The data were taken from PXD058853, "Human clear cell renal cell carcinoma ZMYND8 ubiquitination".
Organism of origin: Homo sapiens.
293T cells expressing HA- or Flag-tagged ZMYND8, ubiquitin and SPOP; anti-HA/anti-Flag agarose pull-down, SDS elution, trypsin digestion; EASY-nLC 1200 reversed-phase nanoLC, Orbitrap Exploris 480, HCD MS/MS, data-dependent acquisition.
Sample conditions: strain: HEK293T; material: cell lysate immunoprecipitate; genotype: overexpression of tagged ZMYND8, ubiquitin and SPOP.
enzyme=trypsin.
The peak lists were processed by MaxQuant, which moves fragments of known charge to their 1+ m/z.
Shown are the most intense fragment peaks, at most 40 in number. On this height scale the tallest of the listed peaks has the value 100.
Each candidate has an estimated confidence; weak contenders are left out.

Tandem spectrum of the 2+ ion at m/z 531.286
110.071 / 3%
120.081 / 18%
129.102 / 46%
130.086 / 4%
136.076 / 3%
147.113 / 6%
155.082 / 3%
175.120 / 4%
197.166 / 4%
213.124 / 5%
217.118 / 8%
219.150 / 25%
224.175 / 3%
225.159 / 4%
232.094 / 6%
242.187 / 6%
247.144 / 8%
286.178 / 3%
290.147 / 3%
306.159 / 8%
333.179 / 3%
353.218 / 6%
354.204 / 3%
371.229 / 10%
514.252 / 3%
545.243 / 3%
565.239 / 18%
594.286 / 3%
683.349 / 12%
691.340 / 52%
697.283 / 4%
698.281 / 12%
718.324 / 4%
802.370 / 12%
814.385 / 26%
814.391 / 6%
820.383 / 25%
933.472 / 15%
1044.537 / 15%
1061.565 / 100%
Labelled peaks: 147.113 is y1 +K, 333.179 is y3 +GE, 594.286 is y6 +GGF, 691.340 is y7 +P, 820.383 is y8 +E, 933.472 is y9 +L, 242.187 is b2 +KL, 371.229 is b3 +E, 129.102 is y1-H2O, 130.086 is y1-NH3, 802.370 is y8-H2O, 224.175 is b2-H2O, 225.159 is b2-NH3, 353.218 is b3-H2O, 354.204 is b3-NH3, 1061.565 is parent, 120.081 is immonium F
Top candidate: KLEPGGFGEK (confident, 99%)
Modifications: none
Intensity explained: 63%
Protein: Protein PRRC2B (PRRC2B, Q5JSZ5)
Residues: 1434-1443
Observed mass: 1060.557 Da
Order taken from the database: G5-F7, G8-E9